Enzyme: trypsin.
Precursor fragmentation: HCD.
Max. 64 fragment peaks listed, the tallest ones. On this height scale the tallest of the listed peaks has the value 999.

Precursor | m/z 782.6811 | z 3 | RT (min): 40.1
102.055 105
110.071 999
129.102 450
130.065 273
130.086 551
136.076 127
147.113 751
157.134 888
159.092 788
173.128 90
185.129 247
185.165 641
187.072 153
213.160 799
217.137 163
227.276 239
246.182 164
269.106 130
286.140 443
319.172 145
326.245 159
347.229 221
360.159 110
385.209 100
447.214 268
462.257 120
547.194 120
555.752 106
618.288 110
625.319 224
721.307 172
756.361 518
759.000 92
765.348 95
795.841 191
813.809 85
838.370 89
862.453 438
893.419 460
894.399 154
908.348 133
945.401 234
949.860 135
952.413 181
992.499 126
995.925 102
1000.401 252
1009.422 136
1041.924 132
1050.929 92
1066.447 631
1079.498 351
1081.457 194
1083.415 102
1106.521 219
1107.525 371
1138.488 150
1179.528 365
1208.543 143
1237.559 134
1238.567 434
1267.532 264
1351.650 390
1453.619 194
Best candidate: ALGNTHEDNWEWHMYDTVK, firm
Elemental formula: C104H144N28O33S; Monoisotopic mass: 2345.0171 Da; Explained intensity: 57%; Measured neutral mass: 2345.021 Da; Specificity: one end was not made by the enzyme
Peaks accounted for: {"imm(H)": 110.07, "a2": 157.13, "imm(W)": 159.09, "y1": 147.11, "y1-17": 130.09, "y6": 756.36, "y7": 893.42, "y1-18": 129.10, "y8": 1079.50, "y7^2": 447.21, "b11": 1267.53, "b16^2": 1000.40, "b2": 185.13, "y14^2": 945.40, "y5": 625.32, "y3": 347.23, "b12": 1453.62, "y17^2": 1081.46, "b13^2": 795.84, "b9": 952.41, "y17^3": 721.31, "y2": 246.18, "b10": 1138.49, "y9": 1208.54, "b17-18^2": 1041.92, "int(HM)": 269.11, "imm(Y)": 136.08, "int(HMYD)": 547.19, "y4": 462.26, "imm(E)": 102.06, "y15^2": 995.93, "y18^3": 759.00, "b17^2": 1050.93, "b8": 838.37}